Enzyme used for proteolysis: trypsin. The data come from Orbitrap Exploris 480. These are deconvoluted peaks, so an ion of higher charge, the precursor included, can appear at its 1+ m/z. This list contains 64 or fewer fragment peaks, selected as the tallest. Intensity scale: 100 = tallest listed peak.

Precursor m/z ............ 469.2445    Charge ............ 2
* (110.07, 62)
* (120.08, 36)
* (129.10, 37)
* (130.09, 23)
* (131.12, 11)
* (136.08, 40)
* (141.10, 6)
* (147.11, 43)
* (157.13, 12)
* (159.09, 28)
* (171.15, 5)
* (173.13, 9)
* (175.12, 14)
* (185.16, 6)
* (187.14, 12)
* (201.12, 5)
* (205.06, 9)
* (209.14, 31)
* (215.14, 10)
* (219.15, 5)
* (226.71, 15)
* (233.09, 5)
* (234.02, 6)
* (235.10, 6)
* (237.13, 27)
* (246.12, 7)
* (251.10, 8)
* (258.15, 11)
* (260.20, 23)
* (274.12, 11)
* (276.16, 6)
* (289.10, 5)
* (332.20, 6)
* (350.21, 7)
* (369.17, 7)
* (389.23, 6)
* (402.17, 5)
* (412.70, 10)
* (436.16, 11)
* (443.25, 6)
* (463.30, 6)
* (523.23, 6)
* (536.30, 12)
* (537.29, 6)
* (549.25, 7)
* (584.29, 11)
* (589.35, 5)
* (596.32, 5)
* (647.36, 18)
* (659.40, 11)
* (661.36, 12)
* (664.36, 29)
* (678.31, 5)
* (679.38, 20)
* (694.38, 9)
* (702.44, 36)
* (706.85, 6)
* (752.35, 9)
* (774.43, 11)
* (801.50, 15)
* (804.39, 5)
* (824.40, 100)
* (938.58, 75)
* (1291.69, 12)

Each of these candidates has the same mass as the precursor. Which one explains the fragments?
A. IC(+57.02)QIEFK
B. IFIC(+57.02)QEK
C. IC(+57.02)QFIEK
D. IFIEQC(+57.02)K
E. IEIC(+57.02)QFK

Answer: C
Matched b and y ions stand at 6 for A, 4 for B, 9 for C, 3 for D and 3 for E.

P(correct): 0.99
Peaks accounted for:
y6: 824.40
y1: 147.11
y1-H2O: 129.10
immonium F: 120.08
y5: 664.36
y1-NH3: 130.09
y4: 536.30
y2-H2O: 258.15
b2: 274.12
y6(2+): 412.70
a2: 246.12
b4: 549.25
y2: 276.16
y3: 389.23